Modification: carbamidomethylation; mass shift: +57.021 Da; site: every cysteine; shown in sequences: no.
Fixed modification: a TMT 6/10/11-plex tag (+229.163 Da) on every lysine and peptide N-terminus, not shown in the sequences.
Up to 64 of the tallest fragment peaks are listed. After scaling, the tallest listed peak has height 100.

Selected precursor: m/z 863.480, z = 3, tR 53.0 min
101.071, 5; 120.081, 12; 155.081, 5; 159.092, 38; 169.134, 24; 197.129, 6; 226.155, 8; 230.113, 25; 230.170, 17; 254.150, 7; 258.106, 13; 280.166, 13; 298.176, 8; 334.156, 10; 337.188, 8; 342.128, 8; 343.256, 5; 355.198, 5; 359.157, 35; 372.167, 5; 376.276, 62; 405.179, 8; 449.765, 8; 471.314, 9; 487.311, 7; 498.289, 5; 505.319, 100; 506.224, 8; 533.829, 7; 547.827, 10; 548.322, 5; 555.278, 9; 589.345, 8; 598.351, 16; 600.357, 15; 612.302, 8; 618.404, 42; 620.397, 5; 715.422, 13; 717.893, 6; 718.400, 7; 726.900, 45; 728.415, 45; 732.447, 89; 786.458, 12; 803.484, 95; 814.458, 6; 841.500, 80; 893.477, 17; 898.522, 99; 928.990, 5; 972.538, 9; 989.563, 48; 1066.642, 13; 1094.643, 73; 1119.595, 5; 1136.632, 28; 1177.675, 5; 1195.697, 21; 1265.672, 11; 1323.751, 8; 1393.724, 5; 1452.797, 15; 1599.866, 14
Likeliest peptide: LQEQLGPVTQEFWANLEK
Conf.: 0.99
PTMs: only the fixed ones
Theoretical neutral mass: 2587.4052 Da
Explained intensity: 85%
Bonds covered: 16 of 17
Neutral mass: 2587.418 Da
Stretches of unproven order: P7-V8
Assigned peaks: 101.071 is imm. Q; 120.081 is imm. F; 155.081 is int(GP); 159.092 is imm. W; 169.134 is int(PV-CO); 197.129 is int(PV); 230.113 is int(TQ); 230.170 is tag ion; 254.150 is int(GPV); 280.166 is int(PVT-H2O); 298.176 is int(PVT); 334.156 is int(FW); 343.256 is b(1); 355.198 is int(GPVT); 359.157 is int(TQE); 372.167 is int(WAN); 376.276 is y(1); 405.179 is int(QEF); 471.314 is b(2); 487.311 is y(2)-H2O; 505.319 is y(2); 506.224 is int(TQEF); 555.278 is int(PVTQE); 600.357 is b(3); 618.404 is y(3); 715.422 is y(4)-NH3; 728.415 is b(4); 732.447 is y(4); 786.458 is y(5)-NH3; 803.484 is y(5); 841.500 is b(5); 898.522 is b(6); 972.538 is y(6)-NH3; 989.563 is y(6); 1066.642 is a(8); 1094.643 is b(8); 1136.632 is y(7); 1177.675 is b(9)-H2O; 1195.697 is b(9); 1265.672 is y(8); 1323.751 is b(10); 1393.724 is y(9); 1452.797 is b(11); 1599.866 is b(12)

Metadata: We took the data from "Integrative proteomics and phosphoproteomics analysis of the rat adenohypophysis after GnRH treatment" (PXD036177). Sample from Rattus norvegicus. The sample: material: adenohypophysis; multiplexed conditions: negative control and GnRH (gonadorelin) treated. The digestion used trypsin. Instrument = Q Exactive HF; fragmentation = HCD.